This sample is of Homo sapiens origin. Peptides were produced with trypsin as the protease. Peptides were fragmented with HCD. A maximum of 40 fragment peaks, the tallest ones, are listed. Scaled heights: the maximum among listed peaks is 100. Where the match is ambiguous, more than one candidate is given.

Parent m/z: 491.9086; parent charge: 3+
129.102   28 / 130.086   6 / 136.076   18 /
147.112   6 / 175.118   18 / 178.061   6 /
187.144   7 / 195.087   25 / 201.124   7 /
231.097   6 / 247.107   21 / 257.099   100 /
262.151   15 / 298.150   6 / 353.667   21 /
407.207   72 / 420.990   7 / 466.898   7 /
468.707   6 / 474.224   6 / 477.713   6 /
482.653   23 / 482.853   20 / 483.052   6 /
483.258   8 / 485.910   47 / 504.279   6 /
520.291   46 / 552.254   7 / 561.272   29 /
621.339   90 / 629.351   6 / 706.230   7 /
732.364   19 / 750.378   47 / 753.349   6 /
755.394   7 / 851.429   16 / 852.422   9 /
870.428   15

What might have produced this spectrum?
GHKNDATETITMR, probability 0.99

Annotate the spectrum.
175.12: y1+ | 407.21: y3+ | 520.29: y4+ | 621.34: y5+ | 750.38: y6+ | 851.43: y7+ | 195.09: b2+ | 552.25: b5+ | 477.71: b9++ | 732.36: y6-H2O+ | 353.67: b7-H2O++ | 468.71: b9-H2O++ | 485.91: p-H2O+++ | 231.10: internal TE

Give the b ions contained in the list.
b2, b5 and b9.

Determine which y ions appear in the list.
y1, y3, y4, y5, y6 and y7.

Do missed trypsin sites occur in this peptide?
1; cleavage was missed after K3.